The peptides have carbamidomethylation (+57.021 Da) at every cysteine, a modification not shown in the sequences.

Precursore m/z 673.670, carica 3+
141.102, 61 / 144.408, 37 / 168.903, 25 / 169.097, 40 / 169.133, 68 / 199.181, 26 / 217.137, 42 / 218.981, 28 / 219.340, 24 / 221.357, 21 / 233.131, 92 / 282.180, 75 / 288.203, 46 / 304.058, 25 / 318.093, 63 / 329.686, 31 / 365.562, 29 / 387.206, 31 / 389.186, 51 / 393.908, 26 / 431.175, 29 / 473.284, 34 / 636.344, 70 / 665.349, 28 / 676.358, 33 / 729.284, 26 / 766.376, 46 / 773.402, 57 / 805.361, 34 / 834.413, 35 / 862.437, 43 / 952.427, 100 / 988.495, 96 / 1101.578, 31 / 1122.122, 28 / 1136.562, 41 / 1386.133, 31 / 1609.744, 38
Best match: M[Oxidation]LQVSDDLLSQHYGQLR
Assignment confidence: very high
Runners-up: -
Chemical formula: C86H139N25O29S | Bond coverage: 9 of 16 | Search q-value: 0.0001 | From protein: Nucleoside diphosphate kinase (NME4, A0A671W9T0) | Residues: 80-96 | Protein's organism: Sparus aurata | Precursor neutral mass: 2017.988 Da | Order not fixed by the main ion series: M1-Q3, S5-D6, D7-L8, S10-Q11, G14-Q15, L16-R17
Matched peaks:
141.102, 61 (?) / 144.408, 37 (?) / 168.903, 25 (?) / 169.097, 40 (?) / 169.133, 68 (?) / 199.181, 26 (?) / 217.137, 42 (?) / 218.981, 28 (?) / 219.340, 24 (?) / 221.357, 21 (?) / 233.131, 92 (a2) / 282.180, 75 (?) / 288.203, 46 (y2) / 304.058, 25 (?) / 318.093, 63 (internal SDD) / 329.686, 31 (?) / 365.562, 29 (?) / 387.206, 31 (y6++) / 389.186, 51 (b3) / 393.908, 26 (?) / 431.175, 29 (internal SDDL) / 473.284, 34 (y4) / 636.344, 70 (y5) / 665.349, 28 (y11++) / 676.358, 33 (?) / 729.284, 26 (?) / 766.376, 46 (y13++) / 773.402, 57 (y6) / 805.361, 34 (?) / 834.413, 35 (?) / 862.437, 43 (?) / 952.427, 100 (?) / 988.495, 96 (y8) / 1101.578, 31 (y9) / 1122.122, 28 (?) / 1136.562, 41 (?) / 1386.133, 31 (?) / 1609.744, 38 (?)

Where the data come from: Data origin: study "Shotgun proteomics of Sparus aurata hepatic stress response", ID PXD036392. The sample is from Sparus aurata. The sample: material: liver; trial: net handling; time: 45 days. Enzymatic digestion was performed using trypsin. MS/MS acquired on Q Exactive.